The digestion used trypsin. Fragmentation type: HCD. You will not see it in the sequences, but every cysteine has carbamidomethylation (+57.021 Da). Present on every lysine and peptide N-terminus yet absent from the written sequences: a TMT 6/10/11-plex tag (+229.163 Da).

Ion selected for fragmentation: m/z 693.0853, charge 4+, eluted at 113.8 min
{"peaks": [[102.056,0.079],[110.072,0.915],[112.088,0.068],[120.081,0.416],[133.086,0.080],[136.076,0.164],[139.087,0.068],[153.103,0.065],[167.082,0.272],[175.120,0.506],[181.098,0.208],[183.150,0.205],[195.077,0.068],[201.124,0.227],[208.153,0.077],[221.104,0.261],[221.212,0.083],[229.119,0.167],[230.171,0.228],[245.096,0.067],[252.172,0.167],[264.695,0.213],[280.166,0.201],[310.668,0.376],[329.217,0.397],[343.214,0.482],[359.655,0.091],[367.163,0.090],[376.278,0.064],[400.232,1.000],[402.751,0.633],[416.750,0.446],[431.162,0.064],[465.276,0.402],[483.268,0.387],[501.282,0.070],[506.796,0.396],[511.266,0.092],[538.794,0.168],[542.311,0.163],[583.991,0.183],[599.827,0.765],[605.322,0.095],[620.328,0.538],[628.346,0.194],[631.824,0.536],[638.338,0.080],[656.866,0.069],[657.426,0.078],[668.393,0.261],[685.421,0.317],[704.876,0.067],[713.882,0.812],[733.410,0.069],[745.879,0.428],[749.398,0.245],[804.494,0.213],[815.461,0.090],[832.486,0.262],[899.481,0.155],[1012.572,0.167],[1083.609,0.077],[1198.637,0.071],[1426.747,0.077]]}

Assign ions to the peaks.
175.120: y1 +R
400.232: y3 +PQ
359.655: y5++ +HT(+79.97)
685.421: b4
343.214: b4++
832.486: b5 +F
416.750: b5++
465.276: b6++ +P
538.794: b7++ +M(+15.99)
631.824: b9++ +AD
745.879: b11++ +LD
483.268: y4-H3PO4
620.328: y5-H3PO4
310.668: y5-H3PO4++
733.410: y6-H3PO4
668.393: b4-NH3
815.461: b5-NH3
1198.637: b9-CH4SO
1426.747: b11-CH4SO
657.426: a4
804.494: a5
201.124: int. DL-CO
229.119: int. DL
245.096: int. PM(+15.99)
431.162: int. PM(+15.99)AD
102.056: imm. E
110.072: imm. H
112.088: imm. R-NH3
120.081: imm. F
230.171: cleaved tag

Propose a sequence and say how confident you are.
1. RGIEFPM(+15.99)ADLDALS(+79.97)PIHT(+79.97)PQR [confident]